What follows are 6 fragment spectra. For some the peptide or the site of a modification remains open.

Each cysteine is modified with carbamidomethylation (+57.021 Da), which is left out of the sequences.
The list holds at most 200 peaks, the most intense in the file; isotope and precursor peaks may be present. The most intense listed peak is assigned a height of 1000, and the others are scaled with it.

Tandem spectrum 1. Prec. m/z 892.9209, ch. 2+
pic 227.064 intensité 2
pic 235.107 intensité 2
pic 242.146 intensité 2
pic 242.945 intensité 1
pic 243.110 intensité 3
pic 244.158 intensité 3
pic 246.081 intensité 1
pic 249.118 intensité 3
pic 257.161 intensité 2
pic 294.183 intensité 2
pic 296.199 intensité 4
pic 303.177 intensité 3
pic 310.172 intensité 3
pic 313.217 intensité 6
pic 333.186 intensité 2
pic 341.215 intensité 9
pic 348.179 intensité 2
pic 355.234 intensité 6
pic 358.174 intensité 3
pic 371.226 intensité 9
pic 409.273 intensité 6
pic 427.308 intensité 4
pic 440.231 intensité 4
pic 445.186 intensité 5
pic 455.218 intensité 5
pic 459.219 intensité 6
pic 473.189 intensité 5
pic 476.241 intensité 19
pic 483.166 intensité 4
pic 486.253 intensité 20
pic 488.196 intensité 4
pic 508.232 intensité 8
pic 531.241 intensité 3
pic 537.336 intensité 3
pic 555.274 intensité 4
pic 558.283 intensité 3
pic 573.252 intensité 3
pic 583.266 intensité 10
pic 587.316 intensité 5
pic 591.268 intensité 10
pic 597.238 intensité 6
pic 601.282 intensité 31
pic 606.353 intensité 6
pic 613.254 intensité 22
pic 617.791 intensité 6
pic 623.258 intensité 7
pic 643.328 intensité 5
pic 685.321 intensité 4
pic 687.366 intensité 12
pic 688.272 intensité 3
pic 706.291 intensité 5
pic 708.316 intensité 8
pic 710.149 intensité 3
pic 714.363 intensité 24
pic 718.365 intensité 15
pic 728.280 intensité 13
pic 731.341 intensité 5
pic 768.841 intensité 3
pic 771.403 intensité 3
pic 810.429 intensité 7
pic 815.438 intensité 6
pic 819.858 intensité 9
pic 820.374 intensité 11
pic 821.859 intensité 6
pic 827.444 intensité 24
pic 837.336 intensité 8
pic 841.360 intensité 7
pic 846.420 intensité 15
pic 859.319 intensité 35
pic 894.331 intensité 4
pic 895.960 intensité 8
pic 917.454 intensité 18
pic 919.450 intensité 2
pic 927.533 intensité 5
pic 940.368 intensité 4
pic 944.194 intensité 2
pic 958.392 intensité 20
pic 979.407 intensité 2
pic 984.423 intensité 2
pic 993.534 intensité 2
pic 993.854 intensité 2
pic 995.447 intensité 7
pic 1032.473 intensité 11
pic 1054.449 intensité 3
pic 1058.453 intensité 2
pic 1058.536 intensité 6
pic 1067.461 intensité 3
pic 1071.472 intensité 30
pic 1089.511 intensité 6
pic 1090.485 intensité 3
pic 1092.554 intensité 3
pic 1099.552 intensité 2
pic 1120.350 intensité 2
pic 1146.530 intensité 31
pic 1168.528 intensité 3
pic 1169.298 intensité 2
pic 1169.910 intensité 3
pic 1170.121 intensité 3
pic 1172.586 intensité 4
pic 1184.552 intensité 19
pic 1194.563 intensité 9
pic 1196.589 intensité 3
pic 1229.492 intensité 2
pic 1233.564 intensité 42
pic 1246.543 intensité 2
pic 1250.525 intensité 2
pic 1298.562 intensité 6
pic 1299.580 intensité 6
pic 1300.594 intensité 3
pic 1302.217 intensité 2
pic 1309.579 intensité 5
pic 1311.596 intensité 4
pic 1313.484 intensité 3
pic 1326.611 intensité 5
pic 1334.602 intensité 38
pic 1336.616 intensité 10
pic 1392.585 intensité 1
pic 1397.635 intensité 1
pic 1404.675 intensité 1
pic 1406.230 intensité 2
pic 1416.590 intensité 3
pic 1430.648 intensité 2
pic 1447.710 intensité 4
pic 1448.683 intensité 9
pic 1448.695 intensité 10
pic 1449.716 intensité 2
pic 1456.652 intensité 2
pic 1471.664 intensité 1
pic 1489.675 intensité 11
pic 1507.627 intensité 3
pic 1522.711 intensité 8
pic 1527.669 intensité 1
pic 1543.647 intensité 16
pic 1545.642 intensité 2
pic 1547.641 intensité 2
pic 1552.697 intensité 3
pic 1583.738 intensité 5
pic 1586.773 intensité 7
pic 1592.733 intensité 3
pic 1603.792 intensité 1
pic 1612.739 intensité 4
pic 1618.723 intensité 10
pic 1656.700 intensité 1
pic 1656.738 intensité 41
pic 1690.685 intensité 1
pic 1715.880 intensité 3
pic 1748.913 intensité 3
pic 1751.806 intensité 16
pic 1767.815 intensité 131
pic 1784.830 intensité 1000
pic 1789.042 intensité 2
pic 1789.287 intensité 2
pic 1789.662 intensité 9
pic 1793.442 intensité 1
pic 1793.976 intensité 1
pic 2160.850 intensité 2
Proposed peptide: KLEDDILVMDDQNSK with a sodium ion in place of a proton (+21.982 Da) (unlocalised) [0.90]
Interpreted peaks:
b3 371.226
y4-NH3 459.219
y4 476.241
b4 486.253
b5-H2O 583.266
b5 601.282
y5 613.254
b6 714.363
y6 728.280
b7-NH3 810.429
b14^2 819.858
b7 827.444
y7 859.319
y8-H2O 940.368
y8 958.392
y9-NH3 1054.449
y9 1071.472
b10 1172.586
y10 1184.552
y11 1299.580
y11 M+1 1300.594
b11 1309.579
y13 1543.647
y14 1656.738
precursor 1784.830

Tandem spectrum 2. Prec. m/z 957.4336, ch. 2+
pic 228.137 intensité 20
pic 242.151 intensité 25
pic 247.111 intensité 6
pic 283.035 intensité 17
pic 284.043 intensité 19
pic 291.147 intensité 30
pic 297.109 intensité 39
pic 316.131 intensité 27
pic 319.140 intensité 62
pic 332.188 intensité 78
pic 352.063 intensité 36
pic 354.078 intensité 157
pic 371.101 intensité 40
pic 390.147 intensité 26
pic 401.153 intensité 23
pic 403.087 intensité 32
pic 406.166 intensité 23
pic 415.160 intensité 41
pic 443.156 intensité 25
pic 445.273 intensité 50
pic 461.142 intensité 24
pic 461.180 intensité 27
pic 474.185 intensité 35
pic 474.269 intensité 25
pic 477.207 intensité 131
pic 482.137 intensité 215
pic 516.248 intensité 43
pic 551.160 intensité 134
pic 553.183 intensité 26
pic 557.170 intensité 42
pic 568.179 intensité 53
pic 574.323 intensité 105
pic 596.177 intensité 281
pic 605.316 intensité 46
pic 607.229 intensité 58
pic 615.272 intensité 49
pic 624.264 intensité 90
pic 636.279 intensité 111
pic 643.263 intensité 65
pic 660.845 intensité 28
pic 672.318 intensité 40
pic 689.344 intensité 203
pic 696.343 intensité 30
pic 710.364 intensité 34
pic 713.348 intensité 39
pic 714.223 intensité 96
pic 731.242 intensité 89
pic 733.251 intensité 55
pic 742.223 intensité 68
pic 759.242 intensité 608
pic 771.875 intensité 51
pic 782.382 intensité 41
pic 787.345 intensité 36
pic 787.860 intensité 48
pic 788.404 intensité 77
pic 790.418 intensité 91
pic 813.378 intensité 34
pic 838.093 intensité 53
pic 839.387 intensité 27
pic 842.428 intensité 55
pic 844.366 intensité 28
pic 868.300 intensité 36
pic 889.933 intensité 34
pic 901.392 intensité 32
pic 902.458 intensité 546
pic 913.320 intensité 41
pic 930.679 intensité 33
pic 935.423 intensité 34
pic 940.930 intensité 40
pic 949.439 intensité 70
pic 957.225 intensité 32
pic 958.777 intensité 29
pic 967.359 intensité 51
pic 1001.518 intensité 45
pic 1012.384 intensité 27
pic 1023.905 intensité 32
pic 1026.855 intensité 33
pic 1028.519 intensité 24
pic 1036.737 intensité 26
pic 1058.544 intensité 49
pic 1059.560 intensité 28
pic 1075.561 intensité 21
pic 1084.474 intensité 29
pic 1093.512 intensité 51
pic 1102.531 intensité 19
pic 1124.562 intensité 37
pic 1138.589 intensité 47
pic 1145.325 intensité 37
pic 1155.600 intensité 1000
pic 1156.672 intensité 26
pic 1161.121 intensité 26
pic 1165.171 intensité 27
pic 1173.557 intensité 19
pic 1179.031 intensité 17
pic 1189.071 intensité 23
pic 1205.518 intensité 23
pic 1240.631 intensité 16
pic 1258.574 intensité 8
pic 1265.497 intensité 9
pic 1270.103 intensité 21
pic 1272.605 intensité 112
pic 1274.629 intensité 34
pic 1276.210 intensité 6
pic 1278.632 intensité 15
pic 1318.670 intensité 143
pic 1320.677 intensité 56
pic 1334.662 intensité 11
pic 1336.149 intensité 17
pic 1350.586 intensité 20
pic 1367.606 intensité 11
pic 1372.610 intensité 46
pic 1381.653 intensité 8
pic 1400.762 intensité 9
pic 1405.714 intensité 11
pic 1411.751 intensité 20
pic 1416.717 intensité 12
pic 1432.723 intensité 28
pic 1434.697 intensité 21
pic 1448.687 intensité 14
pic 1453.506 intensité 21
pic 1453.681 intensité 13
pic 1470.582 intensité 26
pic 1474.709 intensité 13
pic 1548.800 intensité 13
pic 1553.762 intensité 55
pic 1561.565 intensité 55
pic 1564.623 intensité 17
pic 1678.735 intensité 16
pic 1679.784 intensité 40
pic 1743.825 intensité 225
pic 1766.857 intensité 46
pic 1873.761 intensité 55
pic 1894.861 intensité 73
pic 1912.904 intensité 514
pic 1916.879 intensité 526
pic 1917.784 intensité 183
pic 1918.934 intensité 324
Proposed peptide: CM(+15.99)AQN(+0.98)HPGVNVDELGQK [0.65] / CM(+15.99)AQ(+0.98)NHPGVNVDELGQK [0.30]
Interpreted peaks, taking the likeliest candidate:
y3 332.188
y4 445.273
y5 574.323
y6-NH3 672.318
y6 689.344
b6-NH3 742.223
b6 759.242
y7 788.404
y8 902.458
b8 913.320
y9 1001.518
b9 1012.384
y10 1058.544
y11-NH3 1138.589
y11 1155.600
y12-H2O 1274.629
b14-H2O 1564.623

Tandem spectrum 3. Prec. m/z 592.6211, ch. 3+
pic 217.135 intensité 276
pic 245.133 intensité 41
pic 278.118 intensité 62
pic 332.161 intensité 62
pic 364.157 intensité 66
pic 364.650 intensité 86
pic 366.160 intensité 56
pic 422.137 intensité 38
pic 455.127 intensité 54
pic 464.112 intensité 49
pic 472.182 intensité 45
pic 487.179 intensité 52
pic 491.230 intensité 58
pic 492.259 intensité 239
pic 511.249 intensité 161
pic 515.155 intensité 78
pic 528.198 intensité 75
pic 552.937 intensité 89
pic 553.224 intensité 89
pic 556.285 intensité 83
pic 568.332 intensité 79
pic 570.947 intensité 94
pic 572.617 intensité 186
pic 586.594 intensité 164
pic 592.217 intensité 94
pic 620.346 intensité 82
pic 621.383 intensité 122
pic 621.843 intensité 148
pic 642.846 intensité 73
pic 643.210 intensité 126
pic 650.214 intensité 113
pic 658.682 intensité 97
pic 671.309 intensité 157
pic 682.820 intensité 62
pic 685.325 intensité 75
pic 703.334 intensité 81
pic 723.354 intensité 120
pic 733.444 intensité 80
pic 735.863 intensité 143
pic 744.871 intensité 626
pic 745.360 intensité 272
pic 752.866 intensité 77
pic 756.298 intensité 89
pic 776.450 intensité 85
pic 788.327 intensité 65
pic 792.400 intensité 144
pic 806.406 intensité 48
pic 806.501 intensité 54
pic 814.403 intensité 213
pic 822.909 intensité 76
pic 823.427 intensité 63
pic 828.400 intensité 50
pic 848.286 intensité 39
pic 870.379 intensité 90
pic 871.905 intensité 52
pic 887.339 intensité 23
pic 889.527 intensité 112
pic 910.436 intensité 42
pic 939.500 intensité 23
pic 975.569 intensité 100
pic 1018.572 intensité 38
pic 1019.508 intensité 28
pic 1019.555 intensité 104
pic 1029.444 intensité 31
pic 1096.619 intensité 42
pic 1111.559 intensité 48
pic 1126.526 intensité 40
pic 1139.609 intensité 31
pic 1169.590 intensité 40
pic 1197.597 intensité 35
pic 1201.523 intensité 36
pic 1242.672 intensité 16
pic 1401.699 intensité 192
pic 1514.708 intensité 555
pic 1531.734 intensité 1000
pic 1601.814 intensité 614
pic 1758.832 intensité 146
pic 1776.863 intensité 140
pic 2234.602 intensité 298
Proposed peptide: MLSCEHELLK(+43.01)KGCK [0.65] / anything else [0.35]
Interpreted peaks:
a2 217.135
b2 245.133
b3 332.161
y4 492.259
y12^3 511.249
y10^2 642.846
y6 776.450
y13-NH3^2 814.403
y13^2 822.909
b7 887.339
y7 889.527
y8 1018.572
y12-NH3 1514.708
y12 1531.734

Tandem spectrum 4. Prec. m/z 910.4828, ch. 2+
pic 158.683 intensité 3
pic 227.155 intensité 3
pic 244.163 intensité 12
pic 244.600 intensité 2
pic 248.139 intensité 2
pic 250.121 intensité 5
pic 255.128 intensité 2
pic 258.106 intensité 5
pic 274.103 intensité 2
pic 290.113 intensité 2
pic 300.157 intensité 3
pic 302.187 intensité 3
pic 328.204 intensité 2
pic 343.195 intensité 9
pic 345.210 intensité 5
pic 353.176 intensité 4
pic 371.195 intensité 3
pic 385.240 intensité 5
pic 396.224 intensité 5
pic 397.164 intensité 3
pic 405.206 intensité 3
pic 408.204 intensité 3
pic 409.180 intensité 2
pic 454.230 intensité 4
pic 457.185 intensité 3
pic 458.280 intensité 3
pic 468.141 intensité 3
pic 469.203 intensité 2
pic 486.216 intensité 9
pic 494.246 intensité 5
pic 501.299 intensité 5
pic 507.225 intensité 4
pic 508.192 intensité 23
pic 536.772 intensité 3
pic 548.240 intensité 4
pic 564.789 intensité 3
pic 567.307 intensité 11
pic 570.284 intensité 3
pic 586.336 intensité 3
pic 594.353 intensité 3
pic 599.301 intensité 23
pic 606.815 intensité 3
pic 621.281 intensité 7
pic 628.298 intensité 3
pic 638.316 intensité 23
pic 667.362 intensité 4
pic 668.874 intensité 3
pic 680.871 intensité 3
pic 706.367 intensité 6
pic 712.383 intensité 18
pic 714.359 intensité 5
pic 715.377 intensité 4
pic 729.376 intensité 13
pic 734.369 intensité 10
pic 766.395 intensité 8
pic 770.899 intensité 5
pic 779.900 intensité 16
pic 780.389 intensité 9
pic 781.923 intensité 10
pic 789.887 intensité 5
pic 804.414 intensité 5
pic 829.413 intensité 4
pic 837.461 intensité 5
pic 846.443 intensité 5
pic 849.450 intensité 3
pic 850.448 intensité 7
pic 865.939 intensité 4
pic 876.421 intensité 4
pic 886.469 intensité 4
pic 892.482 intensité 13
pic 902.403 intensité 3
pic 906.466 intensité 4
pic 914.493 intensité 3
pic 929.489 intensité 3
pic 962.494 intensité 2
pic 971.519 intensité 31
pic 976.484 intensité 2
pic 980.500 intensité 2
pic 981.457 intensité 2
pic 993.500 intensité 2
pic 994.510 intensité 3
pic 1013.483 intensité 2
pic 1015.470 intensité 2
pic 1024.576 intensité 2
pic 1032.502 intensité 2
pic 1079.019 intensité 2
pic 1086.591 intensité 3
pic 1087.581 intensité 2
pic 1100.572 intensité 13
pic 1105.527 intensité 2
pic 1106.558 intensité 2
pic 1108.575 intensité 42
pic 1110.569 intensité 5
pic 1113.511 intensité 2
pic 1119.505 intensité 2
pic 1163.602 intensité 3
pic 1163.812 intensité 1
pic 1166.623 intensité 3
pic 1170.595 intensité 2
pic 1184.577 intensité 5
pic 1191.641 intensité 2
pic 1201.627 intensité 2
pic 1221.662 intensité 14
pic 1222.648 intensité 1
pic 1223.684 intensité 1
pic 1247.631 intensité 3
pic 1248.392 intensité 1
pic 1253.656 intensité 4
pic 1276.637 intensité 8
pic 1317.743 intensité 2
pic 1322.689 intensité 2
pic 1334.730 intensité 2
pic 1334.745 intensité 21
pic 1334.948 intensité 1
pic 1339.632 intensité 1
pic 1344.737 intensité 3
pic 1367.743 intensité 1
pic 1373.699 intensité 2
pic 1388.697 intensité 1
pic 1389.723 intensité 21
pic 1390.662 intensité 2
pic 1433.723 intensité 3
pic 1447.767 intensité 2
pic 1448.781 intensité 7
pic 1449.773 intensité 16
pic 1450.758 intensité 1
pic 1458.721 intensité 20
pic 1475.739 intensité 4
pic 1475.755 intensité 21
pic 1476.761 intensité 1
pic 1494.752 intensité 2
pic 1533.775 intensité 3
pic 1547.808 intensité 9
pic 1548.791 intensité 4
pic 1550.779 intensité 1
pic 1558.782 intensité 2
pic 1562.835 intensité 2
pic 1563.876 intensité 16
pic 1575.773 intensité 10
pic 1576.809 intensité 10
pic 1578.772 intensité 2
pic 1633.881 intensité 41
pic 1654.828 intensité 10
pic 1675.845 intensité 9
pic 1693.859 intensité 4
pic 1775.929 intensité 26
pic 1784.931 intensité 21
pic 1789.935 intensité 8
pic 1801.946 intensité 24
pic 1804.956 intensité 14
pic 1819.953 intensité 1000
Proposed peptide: unidentified

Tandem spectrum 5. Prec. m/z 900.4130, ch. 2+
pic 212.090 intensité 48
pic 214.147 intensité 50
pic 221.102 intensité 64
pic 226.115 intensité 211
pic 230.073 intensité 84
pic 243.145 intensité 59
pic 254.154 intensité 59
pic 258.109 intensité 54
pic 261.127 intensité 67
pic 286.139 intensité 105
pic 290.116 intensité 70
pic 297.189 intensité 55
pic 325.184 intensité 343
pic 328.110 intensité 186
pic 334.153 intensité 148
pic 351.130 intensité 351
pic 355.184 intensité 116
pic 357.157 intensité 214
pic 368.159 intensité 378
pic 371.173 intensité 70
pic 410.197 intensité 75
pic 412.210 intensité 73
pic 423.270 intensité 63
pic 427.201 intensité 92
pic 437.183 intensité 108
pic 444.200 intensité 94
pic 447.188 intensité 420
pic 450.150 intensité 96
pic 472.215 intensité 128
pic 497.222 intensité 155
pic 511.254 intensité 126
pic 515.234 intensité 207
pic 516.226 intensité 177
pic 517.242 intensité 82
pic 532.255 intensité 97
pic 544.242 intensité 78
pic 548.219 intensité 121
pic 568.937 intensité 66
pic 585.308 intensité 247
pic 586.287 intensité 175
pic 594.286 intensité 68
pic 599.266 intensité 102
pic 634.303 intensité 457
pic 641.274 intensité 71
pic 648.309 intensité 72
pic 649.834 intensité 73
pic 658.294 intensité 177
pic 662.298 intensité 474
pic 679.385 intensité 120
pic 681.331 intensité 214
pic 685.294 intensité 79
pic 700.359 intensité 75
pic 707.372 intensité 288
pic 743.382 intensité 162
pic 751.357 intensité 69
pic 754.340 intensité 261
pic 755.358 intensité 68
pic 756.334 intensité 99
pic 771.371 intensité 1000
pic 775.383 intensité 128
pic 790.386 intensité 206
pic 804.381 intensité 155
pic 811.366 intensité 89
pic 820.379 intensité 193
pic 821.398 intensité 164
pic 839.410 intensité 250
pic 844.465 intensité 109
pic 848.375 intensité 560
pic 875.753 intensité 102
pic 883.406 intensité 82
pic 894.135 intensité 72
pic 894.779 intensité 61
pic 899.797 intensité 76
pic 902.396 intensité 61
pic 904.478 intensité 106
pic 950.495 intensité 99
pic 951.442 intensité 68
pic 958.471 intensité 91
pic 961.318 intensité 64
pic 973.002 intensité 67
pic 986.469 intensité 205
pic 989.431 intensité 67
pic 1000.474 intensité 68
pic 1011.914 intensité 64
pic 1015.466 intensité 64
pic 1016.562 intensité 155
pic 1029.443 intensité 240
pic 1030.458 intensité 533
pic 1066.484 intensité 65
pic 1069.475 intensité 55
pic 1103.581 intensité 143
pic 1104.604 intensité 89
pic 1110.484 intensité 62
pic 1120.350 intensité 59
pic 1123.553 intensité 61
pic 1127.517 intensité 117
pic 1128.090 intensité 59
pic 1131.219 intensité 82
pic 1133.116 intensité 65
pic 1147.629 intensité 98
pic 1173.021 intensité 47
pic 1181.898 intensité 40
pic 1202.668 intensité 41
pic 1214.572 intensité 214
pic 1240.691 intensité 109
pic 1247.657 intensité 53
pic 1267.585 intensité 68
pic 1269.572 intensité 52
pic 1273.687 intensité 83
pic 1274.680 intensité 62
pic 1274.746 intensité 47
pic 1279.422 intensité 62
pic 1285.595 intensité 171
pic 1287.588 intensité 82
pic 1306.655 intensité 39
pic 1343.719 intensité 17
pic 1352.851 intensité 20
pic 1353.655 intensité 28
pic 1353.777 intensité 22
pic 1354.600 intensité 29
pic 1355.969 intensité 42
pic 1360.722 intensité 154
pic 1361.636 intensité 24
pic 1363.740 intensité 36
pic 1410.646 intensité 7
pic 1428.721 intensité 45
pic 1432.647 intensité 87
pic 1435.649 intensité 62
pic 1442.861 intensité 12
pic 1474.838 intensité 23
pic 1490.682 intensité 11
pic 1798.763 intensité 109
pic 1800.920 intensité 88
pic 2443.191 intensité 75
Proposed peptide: GEIM(+15.99)PNIPQMSAFWY [0.98]
Interpreted peaks:
int. MSA 290.116
int. PNI 325.184
int. PQM 357.157
y2 368.159
int. MSAF 437.183
b4 447.188
y3 515.234
b5 544.242
b6-CH4SO 594.286
b6 658.294
int. PQMSAF 662.298
b7-CH4SO 707.372
b7-NH3 754.340
b7 771.371
y8 1029.443
b10-NH3 1110.484
b10 1127.517
b11 1214.572
b12-H2O 1267.585
b12 1285.595
b13 1432.647

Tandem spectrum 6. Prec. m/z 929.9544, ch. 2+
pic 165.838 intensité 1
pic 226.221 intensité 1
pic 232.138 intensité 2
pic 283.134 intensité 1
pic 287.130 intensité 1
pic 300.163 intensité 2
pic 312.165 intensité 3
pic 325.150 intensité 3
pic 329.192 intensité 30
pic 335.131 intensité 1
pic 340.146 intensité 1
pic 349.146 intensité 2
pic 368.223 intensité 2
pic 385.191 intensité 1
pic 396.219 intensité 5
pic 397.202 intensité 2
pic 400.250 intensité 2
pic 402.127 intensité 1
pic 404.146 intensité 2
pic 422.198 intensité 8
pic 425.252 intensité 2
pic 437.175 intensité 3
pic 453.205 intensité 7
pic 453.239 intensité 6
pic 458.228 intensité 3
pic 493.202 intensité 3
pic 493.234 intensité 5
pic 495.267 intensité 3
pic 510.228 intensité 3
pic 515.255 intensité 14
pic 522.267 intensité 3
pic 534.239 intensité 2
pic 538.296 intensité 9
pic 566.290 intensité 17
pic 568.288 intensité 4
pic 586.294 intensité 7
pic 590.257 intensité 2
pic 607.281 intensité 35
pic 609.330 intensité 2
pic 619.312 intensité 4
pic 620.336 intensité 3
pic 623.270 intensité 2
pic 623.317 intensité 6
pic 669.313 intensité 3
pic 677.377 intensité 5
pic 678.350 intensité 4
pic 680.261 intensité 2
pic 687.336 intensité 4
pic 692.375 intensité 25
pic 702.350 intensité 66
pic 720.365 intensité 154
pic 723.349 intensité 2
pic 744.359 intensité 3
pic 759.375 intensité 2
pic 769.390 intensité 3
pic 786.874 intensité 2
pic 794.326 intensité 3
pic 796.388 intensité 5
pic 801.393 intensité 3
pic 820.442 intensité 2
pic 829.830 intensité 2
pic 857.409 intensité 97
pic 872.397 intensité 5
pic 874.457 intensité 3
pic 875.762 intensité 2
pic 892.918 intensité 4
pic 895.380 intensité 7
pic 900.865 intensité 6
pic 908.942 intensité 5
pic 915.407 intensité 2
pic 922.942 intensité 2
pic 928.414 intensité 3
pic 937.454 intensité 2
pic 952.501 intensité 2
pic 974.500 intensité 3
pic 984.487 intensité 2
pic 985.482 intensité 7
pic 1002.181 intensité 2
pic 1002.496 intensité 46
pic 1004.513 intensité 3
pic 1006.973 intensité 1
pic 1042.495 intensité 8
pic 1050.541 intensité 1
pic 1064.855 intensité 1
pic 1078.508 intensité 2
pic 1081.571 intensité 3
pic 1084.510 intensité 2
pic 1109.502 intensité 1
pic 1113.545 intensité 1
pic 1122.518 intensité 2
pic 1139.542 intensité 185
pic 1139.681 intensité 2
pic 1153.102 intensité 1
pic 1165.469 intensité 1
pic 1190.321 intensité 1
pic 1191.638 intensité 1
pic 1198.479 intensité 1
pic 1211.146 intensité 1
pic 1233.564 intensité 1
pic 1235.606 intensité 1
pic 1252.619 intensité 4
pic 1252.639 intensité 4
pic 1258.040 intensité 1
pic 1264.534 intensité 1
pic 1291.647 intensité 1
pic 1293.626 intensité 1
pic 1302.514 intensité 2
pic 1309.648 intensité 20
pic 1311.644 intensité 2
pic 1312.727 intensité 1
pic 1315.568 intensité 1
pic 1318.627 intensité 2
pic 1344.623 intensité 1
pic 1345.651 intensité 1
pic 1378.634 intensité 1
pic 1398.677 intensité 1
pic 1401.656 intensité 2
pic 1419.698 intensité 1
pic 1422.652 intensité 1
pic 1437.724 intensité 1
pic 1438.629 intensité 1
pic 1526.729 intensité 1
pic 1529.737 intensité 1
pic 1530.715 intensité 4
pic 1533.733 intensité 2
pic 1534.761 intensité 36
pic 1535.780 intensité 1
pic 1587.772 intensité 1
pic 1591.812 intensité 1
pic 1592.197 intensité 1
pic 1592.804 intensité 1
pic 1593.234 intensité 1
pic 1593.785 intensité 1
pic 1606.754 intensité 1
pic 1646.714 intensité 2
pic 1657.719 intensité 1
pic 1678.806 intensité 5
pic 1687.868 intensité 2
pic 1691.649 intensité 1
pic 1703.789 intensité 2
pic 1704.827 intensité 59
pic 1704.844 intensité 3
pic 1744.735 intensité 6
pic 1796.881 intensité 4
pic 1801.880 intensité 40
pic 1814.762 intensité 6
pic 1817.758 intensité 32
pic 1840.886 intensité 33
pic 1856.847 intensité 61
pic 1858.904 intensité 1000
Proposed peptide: GPP(+15.99)GPQGLPGQP(+15.99)GTAGEPGR [0.40] / anything else [0.60]
Interpreted peaks:
y2 232.138
y3-NH3 312.165
b4 325.150
y3 329.192
b5 422.198
int. P(+15.99)GPQG 453.205
y10^2 493.234
y5 515.255
int. P(+15.99)GPQGL 566.290
y6-H2O 568.288
y6 586.294
b7-NH3 590.257
b7 607.281
y7 687.336
a8 692.375
b8-H2O 702.350
b8 720.365
y8 744.359
y16-NH3^2 759.375
y17^2 796.388
y9 857.409
a11 974.500
b11-H2O 984.487
b11 1002.496
y11 1042.495
y12-NH3 1122.518
y12 1139.542
y13-NH3 1235.606
y13 1252.619
y14-H2O 1291.647
y14 1309.648
y15-H2O 1419.698
b17 1530.715
y16 1534.761
y18 1704.827
y19 1801.880
precursor 1858.904

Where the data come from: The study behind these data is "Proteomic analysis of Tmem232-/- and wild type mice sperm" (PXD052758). The sample is from Mus musculus. Digestion enzyme: trypsin. MS/MS acquired on timsTOF Pro. Fragment m/z values are singly charged equivalents where a charge could be assigned, and as recorded otherwise.